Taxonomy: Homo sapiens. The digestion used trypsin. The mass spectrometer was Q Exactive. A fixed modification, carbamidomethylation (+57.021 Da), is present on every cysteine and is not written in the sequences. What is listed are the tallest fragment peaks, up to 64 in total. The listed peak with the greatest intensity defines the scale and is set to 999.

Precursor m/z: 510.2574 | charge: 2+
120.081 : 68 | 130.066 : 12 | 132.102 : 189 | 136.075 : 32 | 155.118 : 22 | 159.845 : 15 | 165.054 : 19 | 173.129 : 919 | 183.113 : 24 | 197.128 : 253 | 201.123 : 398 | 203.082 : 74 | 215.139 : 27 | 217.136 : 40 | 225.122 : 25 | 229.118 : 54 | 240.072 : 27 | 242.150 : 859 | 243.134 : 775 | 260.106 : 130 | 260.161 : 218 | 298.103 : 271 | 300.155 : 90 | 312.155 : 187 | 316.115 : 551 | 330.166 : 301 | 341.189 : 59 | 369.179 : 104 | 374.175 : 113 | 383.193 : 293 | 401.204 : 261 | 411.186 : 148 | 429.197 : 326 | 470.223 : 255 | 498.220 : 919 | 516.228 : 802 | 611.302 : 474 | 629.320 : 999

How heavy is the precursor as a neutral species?
1018.500 Da. Working: subtract the proton mass 1.00728 from the m/z, then multiply by 2.

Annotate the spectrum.
y1 = 132.102 | a2 = 173.129 | b2-H2O = 183.113 | b2 = 201.123 | int DL = 229.118 | y2-H2O = 242.150 | y2-NH3 = 243.134 | int MQ = 260.106 | y2 = 260.161 | int EAD-H2O = 298.103 | int ADL = 300.155 | b3-H2O = 312.155 | int EAD = 316.115 | b3 = 330.166 | y3-NH3 = 374.175 | b4-H2O = 383.193 | b4 = 401.204 | int LEAD = 429.197 | b5-H2O = 498.220 | b5 = 516.228 | b6-H2O = 611.302 | b6 = 629.320

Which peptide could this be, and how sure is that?
1. SLEADLMQL (99%)

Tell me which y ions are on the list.
y1 and y2.

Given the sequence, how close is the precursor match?
Computed m/z 510.2575, giving -0.2 ppm error.

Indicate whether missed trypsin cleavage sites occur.
There are none.